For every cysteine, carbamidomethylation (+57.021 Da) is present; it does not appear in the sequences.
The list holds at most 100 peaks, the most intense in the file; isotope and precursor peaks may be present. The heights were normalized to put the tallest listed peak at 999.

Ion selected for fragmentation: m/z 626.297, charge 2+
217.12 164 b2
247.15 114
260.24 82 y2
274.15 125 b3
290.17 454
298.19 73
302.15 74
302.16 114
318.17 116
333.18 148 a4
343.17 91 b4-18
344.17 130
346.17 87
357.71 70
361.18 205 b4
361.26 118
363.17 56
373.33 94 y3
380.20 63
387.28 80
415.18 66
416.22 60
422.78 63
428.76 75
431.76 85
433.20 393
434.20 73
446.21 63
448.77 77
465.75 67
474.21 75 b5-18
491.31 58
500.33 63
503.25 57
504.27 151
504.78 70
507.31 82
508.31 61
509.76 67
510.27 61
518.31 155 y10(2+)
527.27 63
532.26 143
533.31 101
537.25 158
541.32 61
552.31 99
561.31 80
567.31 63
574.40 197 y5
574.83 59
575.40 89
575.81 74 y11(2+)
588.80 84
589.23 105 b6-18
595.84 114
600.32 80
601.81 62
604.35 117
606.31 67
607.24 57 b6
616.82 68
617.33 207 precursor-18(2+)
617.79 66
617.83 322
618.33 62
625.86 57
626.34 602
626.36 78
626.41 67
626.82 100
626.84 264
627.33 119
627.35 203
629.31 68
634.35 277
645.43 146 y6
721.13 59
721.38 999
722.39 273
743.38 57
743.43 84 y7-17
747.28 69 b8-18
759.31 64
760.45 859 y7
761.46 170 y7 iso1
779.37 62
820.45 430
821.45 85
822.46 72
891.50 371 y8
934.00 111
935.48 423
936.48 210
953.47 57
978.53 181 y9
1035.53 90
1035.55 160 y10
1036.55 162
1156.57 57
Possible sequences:
1. TDGSMDASNILK, 0.99
Modifications: none
Molecular formula: C50H86N14O21S
Intensity explained: 27%
Bond coverage: 9 of 11
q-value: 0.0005
Source protein: Heat shock protein 78, mitochondrial (HSP78, P33416)
Protein's organism: Saccharomyces cerevisiae
Observed mass: 1250.579 Da
Order not shown by the fragments: S8-N9, L11-K12

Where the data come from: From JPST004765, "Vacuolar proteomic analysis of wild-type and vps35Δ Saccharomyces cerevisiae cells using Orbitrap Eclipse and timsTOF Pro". Sample source (organism): Saccharomyces cerevisiae. Conditions of this sample: strain: BY4741; material: isolated vacuoles; genotype: vps35 deletion; time: stationary phase. Peptides were produced with trypsin as the protease. Fragment tolerance: 0.5 m/z.